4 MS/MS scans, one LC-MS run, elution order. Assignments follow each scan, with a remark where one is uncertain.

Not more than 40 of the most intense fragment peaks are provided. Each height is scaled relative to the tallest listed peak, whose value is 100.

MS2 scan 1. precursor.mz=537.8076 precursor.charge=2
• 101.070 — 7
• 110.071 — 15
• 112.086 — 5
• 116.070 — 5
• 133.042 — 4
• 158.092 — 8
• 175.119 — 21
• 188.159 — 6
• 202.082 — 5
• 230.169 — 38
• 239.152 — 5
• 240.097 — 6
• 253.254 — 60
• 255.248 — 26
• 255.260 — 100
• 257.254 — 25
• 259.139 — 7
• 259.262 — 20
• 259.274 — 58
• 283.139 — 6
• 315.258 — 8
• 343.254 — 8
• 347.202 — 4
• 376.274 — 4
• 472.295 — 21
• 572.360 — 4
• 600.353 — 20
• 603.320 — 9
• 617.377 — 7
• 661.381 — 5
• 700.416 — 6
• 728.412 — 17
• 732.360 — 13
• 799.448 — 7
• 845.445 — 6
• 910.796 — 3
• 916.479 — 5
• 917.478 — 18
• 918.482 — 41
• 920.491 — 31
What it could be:
1. (tmt)-LEQQATR	0.95
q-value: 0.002
Protein: SH3 domain-containing protein (MGAL_10B074270, A0A8B6F175)
Taxon: Mytilus galloprovincialis
Assigned peaks: y1 +R = 175.12 | y3 +AT = 347.20 | y5 +QQ = 603.32 | y6 +E = 732.36 | b1 +(tmt)-L = 343.25 | b2 +E = 472.30 | b3 +Q = 600.35 | b4 +Q = 728.41 | b5 +A = 799.45 | y1-NH3 = 158.09 | y2-NH3 = 259.14 | a1 = 315.26 | a3 = 572.36 | a4 = 700.42 | imm Q = 101.07 | imm R-NH3 = 112.09 | tag ion = 230.17

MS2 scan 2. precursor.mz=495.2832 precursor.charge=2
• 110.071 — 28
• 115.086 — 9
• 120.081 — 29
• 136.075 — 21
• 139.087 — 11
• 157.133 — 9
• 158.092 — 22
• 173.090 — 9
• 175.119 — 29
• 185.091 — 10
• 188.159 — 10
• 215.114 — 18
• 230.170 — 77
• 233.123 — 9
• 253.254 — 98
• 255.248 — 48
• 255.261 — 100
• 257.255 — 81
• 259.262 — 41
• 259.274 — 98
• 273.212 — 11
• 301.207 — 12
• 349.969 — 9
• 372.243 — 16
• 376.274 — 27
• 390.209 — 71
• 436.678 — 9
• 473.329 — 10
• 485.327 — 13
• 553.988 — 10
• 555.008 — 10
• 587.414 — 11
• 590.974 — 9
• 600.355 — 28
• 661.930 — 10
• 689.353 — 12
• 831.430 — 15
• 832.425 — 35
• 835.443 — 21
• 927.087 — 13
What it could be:
1. (tmt)-AALDGTGR	0.65
Assigned peaks: y1 +R = 175.12 | y4 +GTG = 390.21 | y7 +ALD = 689.35 | b1 +(tmt)-A = 301.21 | b2 +A = 372.24 | b3 +L = 485.33 | b4 +D = 600.36 | y1-NH3 = 158.09 | y2-NH3 = 215.11 | a1 = 273.21 | tag ion = 230.17

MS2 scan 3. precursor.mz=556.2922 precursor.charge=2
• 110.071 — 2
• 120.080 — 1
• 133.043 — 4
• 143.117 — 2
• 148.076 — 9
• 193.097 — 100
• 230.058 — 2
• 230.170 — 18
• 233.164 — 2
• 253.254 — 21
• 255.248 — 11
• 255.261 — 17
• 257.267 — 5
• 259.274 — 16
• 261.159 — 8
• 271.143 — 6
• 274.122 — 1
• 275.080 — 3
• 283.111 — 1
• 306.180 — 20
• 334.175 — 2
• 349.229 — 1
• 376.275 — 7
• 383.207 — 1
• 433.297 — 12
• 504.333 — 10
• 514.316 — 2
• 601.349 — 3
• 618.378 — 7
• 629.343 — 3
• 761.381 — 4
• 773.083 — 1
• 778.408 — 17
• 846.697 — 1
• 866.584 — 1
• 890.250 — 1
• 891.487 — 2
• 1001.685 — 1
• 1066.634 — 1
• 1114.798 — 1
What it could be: unidentified

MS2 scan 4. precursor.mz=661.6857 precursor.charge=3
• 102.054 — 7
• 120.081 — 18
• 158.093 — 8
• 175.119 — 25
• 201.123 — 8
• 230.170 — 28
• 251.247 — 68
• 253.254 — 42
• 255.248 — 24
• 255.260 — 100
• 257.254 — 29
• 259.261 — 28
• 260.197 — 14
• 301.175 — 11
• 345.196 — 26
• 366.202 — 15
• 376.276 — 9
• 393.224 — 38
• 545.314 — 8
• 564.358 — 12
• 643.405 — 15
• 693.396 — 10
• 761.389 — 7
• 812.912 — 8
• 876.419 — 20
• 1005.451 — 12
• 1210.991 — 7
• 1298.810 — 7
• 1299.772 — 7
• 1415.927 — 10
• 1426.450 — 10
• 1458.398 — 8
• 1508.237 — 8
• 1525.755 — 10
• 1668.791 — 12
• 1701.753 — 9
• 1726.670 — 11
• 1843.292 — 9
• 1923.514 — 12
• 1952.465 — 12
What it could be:
1. (tmt)-DISSEDEIK(tmt)DAFR	0.95
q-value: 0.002
Assigned peaks: y1 +R = 175.12 | y3 +AF = 393.22 | y11 = 1525.76 | b1 +(tmt)-D = 345.20 | b3 +IS = 545.31 | b5 +SE = 761.39 | b6 +D = 876.42 | b7 +E = 1005.45 | y1-NH3 = 158.09 | imm E = 102.05 | imm F = 120.08 | tag ion = 230.17

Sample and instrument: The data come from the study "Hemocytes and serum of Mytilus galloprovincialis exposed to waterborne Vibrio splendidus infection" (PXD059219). Sample organism: Mytilus galloprovincialis. The sample: run type: fraction series; material: hemocytes; tmt mix: 5 control and 5 Vibrio splendidus infected pools; fraction: high pH fraction 3. The protease here was trypsin. The instrument used was LTQ Orbitrap Elite.